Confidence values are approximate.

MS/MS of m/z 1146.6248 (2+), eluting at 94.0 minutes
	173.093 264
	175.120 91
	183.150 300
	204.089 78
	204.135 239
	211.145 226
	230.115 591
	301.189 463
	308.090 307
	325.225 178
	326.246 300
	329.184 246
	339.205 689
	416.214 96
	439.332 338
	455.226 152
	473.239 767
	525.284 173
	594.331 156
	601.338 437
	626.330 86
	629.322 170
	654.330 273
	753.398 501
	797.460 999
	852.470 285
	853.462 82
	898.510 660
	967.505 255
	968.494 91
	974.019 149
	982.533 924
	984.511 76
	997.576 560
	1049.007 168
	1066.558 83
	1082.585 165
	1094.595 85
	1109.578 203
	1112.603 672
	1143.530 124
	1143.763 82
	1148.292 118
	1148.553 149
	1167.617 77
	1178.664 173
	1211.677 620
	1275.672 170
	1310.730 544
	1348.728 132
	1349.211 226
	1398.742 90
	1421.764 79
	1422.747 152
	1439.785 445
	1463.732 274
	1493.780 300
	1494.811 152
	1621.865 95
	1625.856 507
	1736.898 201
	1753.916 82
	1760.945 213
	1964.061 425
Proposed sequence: TAGVPIQWEVVDVTPVKGPDGK (99%)
PTMs: none
Calculated mass: 2291.2161 Da
Explained intensity: 72%
Bonds covered: 16 of 21
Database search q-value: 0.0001
Protein: Isocitrate dehydrogenase [NAD] subunit, mitochondrial (IscW_ISCW004116, B7PHM9)
Protein positions: 51-72
Neutral mass: 2291.235 Da
Residues the ladder does not order: T1-A2, P5-I6, P15-V16, P19-D20, G21-K22
Assignments: 204.135 [y2], 416.214 [y4], 473.239 [y5], 601.338 [y6], 797.460 [y8], 898.510 [y9], 997.576 [y10], 1112.603 [y11], 1211.677 [y12], 1310.730 [y13], 1439.785 [y14], 1625.856 [y15], 1753.916 [y16], 1964.061 [y18], 982.533 [y18^2], 173.093 [b2], 230.115 [b3], 329.184 [b4], 853.462 [b8], 455.226 [y5-H2O], 1094.595 [y11-H2O], 1421.764 [y14-H2O], 1422.747 [y14-NH3], 1736.898 [y16-NH3], 974.019 [y18-NH3^2], 301.189 [a4], 183.150 [PI-CO internal], 211.145 [PI internal], 325.225 [PVK internal], 339.205 [PIQ internal], 525.284 [PIQW internal], 594.331 [PVKGPD internal], 654.330 [PIQWE internal], 753.398 [PIQWEV internal]

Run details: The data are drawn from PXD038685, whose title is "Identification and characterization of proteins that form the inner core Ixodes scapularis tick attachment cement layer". Organisms in this study: Ixodes scapularis and Oryctolagus cuniculus. Experimental condition: extract: urea protein extract, trypsin digest. Digestion: trypsin. Spectrometer: Q Exactive HF.